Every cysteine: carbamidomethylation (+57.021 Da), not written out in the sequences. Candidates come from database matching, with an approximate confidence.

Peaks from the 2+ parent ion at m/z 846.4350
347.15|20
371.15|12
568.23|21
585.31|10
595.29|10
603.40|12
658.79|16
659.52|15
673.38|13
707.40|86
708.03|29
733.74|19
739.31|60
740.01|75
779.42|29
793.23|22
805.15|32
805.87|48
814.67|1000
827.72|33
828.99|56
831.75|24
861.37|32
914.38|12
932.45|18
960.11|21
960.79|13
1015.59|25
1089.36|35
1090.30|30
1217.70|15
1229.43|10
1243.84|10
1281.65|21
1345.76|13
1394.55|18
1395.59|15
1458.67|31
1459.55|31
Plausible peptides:
- VDREITM[Oxidation]VEQQISK - 99%
Modified residues: oxidation on M7
Calculated mass: 1690.8560 Da
Intensity explained: 12%
Bond coverage: 5 of 13
Protein: Nuclear receptor corepressor 2 (NCOR2, Q9Y618)
Residues: 179-192
Species: Homo sapiens
Precursor neutral mass: 1690.855 Da
Interpreted peaks: y3 347.15, y12^2+ 739.31, b7 861.37, b9 1089.36, b9 M+1 1090.30, b12 1458.67, b12 M+1 1459.55

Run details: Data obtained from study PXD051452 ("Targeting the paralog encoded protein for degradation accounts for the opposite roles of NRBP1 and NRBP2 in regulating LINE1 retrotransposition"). Origin (species): Homo sapiens. Recorded for this sample: strain: MCF-7; material: cells; extract: immunoprecipitate, in-gel trypsin digest. Proteins were cut into peptides with trypsin. Low-resolution MS/MS; allow 0.5 m/z on fragment masses.